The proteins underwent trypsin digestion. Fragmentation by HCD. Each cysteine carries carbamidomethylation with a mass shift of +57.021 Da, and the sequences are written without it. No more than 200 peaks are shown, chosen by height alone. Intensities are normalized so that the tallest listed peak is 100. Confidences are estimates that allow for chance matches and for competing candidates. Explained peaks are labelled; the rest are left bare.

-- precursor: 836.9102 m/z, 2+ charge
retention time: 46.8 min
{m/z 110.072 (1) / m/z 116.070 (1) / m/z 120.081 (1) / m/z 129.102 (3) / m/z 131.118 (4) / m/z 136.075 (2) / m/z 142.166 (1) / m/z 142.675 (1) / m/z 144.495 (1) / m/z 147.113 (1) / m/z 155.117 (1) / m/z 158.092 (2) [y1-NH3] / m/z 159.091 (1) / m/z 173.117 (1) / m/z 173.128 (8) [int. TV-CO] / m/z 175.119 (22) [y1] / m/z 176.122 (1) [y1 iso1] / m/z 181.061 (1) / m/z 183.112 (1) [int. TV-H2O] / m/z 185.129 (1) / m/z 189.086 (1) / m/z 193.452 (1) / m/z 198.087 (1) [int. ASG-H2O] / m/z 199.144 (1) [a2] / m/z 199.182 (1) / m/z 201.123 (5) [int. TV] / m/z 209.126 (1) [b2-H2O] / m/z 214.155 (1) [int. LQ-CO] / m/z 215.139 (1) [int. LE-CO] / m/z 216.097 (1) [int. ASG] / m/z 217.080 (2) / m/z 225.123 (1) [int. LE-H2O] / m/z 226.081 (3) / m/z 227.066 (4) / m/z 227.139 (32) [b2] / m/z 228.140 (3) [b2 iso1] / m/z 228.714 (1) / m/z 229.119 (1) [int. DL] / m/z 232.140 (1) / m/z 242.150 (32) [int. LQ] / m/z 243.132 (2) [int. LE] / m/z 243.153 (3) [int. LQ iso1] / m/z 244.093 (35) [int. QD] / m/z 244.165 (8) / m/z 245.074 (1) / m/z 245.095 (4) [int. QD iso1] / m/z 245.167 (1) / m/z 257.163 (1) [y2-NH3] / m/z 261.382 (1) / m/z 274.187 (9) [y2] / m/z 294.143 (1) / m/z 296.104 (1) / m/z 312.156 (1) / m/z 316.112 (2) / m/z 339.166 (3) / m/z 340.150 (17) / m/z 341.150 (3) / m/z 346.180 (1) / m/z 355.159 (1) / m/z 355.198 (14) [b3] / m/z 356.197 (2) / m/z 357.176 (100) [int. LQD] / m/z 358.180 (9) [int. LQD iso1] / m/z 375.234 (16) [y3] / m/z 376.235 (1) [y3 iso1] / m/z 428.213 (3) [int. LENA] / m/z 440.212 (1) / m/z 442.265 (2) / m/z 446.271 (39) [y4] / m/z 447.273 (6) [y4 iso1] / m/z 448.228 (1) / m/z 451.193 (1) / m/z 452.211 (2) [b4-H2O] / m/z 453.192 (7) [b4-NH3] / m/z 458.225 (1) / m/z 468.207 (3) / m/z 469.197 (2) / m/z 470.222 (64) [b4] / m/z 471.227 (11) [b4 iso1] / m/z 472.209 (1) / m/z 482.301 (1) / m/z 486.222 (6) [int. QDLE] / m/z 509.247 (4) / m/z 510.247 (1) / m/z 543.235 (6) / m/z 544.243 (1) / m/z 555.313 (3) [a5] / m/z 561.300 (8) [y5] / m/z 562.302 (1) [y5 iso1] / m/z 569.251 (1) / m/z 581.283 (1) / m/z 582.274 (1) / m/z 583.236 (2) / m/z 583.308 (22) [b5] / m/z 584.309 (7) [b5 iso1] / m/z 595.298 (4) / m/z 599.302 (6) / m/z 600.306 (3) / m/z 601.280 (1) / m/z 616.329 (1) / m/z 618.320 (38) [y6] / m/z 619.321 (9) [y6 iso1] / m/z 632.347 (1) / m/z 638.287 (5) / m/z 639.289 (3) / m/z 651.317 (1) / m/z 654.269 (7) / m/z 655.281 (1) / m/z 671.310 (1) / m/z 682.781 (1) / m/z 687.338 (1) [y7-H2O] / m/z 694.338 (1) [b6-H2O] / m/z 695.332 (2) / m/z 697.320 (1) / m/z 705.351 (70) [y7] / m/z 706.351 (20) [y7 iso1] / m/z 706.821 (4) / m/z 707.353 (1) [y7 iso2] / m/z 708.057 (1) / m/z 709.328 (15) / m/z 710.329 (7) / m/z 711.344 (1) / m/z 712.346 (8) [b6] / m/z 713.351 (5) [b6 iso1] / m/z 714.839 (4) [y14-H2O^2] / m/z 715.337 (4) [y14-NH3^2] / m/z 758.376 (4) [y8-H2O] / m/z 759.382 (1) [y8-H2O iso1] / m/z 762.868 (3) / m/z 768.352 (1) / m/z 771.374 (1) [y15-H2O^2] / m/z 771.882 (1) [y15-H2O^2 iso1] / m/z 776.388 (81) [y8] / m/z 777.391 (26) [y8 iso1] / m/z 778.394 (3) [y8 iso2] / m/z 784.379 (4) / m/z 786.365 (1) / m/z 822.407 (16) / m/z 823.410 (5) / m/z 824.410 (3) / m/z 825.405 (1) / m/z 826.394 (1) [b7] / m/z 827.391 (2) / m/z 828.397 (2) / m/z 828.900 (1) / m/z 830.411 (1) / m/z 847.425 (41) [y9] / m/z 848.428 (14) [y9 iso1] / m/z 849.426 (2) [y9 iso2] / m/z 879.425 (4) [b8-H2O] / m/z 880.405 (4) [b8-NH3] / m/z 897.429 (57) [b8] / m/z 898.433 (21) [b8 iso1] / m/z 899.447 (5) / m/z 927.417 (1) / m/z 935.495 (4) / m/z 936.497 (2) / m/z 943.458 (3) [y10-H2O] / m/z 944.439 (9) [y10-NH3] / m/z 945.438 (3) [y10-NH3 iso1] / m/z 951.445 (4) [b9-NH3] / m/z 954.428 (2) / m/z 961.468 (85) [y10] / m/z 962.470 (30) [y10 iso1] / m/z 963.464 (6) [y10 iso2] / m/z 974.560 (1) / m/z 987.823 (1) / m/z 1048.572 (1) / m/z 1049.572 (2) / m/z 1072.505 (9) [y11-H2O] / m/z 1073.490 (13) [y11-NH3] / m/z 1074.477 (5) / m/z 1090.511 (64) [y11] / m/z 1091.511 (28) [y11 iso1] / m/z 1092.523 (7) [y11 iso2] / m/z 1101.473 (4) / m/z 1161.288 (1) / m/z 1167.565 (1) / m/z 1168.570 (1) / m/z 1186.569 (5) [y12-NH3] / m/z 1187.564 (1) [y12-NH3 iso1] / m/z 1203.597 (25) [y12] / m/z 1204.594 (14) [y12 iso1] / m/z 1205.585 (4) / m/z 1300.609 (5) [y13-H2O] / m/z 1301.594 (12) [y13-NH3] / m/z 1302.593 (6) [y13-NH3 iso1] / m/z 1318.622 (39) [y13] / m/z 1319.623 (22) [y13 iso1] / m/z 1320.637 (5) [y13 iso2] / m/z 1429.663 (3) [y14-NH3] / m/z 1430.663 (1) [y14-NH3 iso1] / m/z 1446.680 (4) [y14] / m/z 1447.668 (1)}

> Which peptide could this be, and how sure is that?
[Acetyl]-ALQDLENAASGDATVR (confidence 99%)

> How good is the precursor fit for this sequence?
m/z calculated: 836.9105. Resulting error: -0.3 ppm.

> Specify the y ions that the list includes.
y1, y2, y3, y4, y5, y6, y7, y8, y9, y10, y11, y12, y13 and y14.

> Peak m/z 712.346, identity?
The signal at m/z 712.346 is annotated b6: the first 6 residues (ALQDLE), charge 1+.